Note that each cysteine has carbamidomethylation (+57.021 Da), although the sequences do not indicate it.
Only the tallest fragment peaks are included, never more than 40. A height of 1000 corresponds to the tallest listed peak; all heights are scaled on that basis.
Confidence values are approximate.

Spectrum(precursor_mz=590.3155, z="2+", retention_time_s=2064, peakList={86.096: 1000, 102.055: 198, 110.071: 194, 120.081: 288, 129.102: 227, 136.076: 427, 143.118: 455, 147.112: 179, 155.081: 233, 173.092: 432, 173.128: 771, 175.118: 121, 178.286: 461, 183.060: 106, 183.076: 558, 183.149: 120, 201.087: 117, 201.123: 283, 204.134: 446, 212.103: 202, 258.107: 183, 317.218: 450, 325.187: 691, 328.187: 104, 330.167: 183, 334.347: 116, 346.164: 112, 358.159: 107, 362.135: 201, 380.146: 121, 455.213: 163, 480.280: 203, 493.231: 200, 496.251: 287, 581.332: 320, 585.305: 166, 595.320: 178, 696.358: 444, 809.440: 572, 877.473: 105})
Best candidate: EAGILDTYLGK, 0.99
Elemental formula: C53H86N12O18
Precursor error: -1.6 ppm
Explained intensity: 55%
Cleavages seen: 9 of 10
Protein: T-complex protein 1 subunit theta (CCT8, P50990)
Location: 494-504
Residues the ladder does not order: E1-A2
Assigned peaks: y1 (147.112); y2 (204.134); y3 (317.218); y4 (480.280); y5 (581.332); y6 (696.358); y7 (809.440); b2 (201.087); b3 (258.107); y1-H2O (129.102); b2-H2O (183.076); a1 (102.055); a2 (173.092); internal-LDT (330.167); internal-DTY-H2O (362.135); internal-DTY (380.146); internal-LDTY (493.231); imm. L/I (86.096); imm. Y (136.076)

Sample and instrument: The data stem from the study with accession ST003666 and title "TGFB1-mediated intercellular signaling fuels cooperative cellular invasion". Organism(s): Homo sapiens. Sample conditions: material: conditioned medium; strain: leader subpopulation. Enzyme: trypsin. Instrument and fragmentation method: Thermo Orbitrap Fusion Lumos Tribrid, HCD.